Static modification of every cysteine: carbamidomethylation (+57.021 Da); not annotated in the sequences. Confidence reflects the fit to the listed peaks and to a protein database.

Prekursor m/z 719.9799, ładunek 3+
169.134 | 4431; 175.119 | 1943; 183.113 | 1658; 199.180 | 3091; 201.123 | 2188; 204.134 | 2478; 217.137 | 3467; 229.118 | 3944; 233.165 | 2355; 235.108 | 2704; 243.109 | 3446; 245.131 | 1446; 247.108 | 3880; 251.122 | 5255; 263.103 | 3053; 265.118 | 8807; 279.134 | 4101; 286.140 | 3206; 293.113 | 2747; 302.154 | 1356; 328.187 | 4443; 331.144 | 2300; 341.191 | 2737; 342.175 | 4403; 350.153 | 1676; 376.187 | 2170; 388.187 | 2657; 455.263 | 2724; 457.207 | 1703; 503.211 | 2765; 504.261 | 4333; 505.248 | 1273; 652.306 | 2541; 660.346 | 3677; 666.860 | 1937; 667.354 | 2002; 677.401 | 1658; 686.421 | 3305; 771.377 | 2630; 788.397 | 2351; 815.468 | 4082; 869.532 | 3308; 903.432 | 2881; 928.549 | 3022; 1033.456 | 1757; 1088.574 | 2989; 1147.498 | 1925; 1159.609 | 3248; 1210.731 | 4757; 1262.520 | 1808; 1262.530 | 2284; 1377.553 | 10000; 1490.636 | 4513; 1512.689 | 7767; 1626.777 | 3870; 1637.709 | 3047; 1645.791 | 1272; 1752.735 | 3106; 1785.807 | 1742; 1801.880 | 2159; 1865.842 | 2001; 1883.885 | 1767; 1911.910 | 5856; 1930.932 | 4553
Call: EYLDFLDDDEDQGVYHGK - high
PTMs: none
Formula: C95H132N22O36
Precursor error: +0.2 ppm
Bond coverage: 13 of 17
Source protein: DNA replication licensing factor MCM3 (NEMVEDRAFT_v1g215383, A7SPE9)
Organism: Nematostella vectensis
Neutral mass: 2156.918 Da
Stretches of unproven order: E1-Y2, D9-E10, G13-V14, G17-K18
Ions assigned:
204.134 y2
341.191 y3
504.261 y4
660.346 y6
788.397 y7
903.432 y8
1147.498 y10
1262.530 y11
1377.553 y12
1490.636 y13
1637.709 y14
1752.735 y15
293.113 b2
771.377 y7-NH3
388.187 b3-H2O
503.211 b4-H2O
265.118 a2
376.187 internal LDF

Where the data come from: Organism: Nematostella vectensis. Digestion: trypsin. These spectra were measured on Q Exactive. Peaks come from MaxQuant's processed lists, in which most multiply charged fragments are given as 1+.